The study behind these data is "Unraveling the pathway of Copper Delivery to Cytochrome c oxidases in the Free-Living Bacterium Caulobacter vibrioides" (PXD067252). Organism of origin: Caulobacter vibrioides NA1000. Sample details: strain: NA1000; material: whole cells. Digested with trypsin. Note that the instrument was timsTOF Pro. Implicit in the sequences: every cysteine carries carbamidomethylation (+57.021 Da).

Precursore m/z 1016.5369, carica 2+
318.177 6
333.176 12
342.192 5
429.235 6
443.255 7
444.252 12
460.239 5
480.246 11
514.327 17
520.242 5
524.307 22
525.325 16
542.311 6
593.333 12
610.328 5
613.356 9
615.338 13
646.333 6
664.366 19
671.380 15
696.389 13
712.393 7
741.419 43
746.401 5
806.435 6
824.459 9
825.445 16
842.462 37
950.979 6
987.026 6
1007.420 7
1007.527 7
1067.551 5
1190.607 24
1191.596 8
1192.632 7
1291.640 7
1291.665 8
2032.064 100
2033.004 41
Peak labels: y3 = 333.18; internal LDTV = 429.24; b4 = 443.26; y4 = 480.25; a5 = 514.33; b5-H2O = 524.31; b5 = 542.31; y5 = 593.33; y13++ = 646.33; y6 = 664.37; b7 = 741.42; y8 = 806.44; b8-H2O = 824.46; b8-NH3 = 825.45; b8 = 842.46; y19-H2O++ = 950.98; precursor-H2O++ = 1007.53; y12 = 1190.61; y13 = 1291.67; precursor = 2032.06
Possible sequences: {"LLDTVQATPADTAAALFGEK": "strong, 90%"}
Calculated mass: 2031.0524 Da | Mass error: +3.4 ppm | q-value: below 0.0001